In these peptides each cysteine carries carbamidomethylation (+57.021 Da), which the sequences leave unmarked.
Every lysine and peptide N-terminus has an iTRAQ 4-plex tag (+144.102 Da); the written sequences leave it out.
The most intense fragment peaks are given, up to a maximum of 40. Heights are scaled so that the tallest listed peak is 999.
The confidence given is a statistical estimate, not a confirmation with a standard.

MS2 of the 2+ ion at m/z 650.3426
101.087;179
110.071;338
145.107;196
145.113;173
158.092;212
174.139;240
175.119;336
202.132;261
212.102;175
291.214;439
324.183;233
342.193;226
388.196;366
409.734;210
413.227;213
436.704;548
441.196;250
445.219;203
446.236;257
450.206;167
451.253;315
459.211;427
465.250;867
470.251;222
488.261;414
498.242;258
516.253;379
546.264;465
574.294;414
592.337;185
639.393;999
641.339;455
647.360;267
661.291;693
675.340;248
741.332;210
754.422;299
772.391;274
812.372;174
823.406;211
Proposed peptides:
1) GAGTDDHTLIR | near certain, 99%
Chemical formula: C51[13C]3H90N17[15N]O19
Calculated mass: 1298.6701 Da
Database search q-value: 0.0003
From protein: Annexin A5 (ANXA5, P08758)
Taxon: Homo sapiens
Order taken from the database: A2-D5, H7-T8
Fragment ions: imm(H) = 110.071, y1-NH3 = 158.092, y1 = 175.119, b1 = 202.132, b4-H2O = 413.227, b8-H2O^2 = 441.196, b8^2 = 450.206, b5 = 546.264, y5 = 639.393, parent-H2O^2 = 641.339, b6 = 661.291, y6 = 754.422

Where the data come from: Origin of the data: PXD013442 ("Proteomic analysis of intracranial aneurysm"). The sample was taken from Homo sapiens. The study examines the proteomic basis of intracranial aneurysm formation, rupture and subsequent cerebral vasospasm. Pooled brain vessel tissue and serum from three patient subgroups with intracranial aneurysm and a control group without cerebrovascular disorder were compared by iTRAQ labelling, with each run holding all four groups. Sample conditions: material: brain vessel tissue; groups in itraq mix: control and three intracranial aneurysm subgroups (pooled). Protease for the digest: trypsin. The mass spectrometer used was LTQ Orbitrap, with HCD as the fragmentation method.